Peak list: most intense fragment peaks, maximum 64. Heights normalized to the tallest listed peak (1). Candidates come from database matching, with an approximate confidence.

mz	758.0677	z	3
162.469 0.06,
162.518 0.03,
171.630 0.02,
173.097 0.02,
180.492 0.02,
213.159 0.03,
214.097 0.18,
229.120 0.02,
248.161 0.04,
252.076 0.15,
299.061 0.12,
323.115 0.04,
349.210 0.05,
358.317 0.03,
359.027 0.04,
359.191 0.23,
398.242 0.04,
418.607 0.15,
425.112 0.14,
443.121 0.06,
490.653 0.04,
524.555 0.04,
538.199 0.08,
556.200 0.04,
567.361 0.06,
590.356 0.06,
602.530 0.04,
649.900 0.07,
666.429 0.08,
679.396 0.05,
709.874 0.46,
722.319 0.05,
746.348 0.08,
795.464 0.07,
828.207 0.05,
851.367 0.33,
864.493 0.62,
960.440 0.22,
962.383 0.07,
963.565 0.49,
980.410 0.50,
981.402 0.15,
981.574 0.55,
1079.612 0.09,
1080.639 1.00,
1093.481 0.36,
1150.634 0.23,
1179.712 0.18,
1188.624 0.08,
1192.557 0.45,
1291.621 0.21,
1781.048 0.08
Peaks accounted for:
m/z 248.161: y2 +TK
m/z 349.210: y3 +T
m/z 722.319: y6 +EDE
m/z 851.367: y7 +E
m/z 980.410: y8 +E
m/z 1093.481: y9 +L
m/z 1192.557: y10 +V
m/z 1291.621: y11 +V
m/z 567.361: b5
m/z 666.429: b6 +V
m/z 795.464: b7 +E
m/z 398.242: b7(2+)
m/z 981.574: b9 +SV
m/z 1080.639: b10 +V
m/z 1179.712: b11 +V
m/z 590.356: b11(2+)
m/z 962.383: y8-H2O
m/z 864.493: b8-H2O
m/z 963.565: b9-H2O
m/z 213.159: VL internal
m/z 229.120: VE internal
Best hit: TRPVLVESVVVLEEEDETTK
Reliability: firm
PTMs: none | Elemental formula: C98H166N24O37 | Share of listed intensity explained: 63% | Cleavages seen: 11 of 19 | Measured neutral mass: 2271.181 Da

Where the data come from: Derived from Carassius carassius. Brain tissue lysed, acetone-precipitated, reduced, alkylated and trypsin-digested; phosphopeptides enriched on TiO2; nano-LC C18 50 cm, 180 min gradient; Q Exactive data-dependent top-10 HCD, label-free quantitation. Recorded for this sample: material: brain; extract: phosphopeptides (TiO2 enrichment). Proteolysis: trypsin. The instrument used was Q Exactive.